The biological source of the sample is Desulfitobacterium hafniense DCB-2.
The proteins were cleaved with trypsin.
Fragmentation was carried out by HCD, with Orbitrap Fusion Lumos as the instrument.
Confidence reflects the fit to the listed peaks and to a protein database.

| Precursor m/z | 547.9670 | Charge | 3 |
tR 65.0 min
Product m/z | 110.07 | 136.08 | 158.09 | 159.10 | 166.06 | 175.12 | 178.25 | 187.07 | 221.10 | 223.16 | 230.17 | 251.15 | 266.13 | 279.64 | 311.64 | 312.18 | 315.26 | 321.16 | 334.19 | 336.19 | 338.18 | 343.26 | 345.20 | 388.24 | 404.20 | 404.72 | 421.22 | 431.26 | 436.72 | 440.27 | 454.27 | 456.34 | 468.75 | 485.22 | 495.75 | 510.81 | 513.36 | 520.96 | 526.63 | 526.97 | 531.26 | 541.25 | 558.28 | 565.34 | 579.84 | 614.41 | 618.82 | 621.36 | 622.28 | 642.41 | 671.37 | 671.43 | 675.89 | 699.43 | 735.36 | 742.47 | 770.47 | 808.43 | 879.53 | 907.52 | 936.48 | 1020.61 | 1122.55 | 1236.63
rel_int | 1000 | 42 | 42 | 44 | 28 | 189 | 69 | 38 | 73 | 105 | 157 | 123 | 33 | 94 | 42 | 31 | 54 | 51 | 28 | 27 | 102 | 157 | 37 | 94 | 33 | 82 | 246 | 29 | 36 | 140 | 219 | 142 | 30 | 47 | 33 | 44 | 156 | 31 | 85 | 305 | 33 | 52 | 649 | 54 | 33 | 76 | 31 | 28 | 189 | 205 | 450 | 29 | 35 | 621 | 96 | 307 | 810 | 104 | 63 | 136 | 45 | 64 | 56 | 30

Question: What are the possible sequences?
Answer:
  [TMT6plex]-LLGEGAHLHM[Oxidation]YR, 98%

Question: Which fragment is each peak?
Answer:
m/z 175.12: y1 +R
m/z 338.18: y2 +Y
m/z 485.22: y3 +M[Oxidation]
m/z 622.28: y4 +H
m/z 311.64: y4 2+
m/z 735.36: y5 +L
m/z 436.72: y6 2+ +H
m/z 343.26: b1 +[TMT6plex]-L
m/z 456.34: b2 +L
m/z 513.36: b3 +G
m/z 642.41: b4 +E
m/z 699.43: b5 +G
m/z 770.47: b6 +A
m/z 907.52: b7 +H
m/z 454.27: b7 2+
m/z 1020.61: b8 +L
m/z 510.81: b8 2+
m/z 158.09: y1-NH3
m/z 321.16: y2-NH3
m/z 421.22: y3-CH4SO
m/z 558.28: y4-CH4SO
m/z 279.64: y4-CH4SO 2+
m/z 671.37: y5-CH4SO
m/z 808.43: y6-CH4SO
m/z 404.72: y6-CH4SO 2+
m/z 936.48: y8-CH4SO
m/z 1122.55: y10-CH4SO
m/z 315.26: a1
m/z 614.41: a4
m/z 671.43: a5
m/z 742.47: a6
m/z 879.53: a7
m/z 526.63: p-CH4SO 3+
m/z 187.07: GE internal
m/z 223.16: HL-CO internal
m/z 251.15: HL internal
m/z 266.13: GAH internal
m/z 110.07: H immonium
m/z 136.08: Y immonium
m/z 230.17: cleaved tag

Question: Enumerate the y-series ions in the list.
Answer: y1, y2, y3, y4, y5 and y6.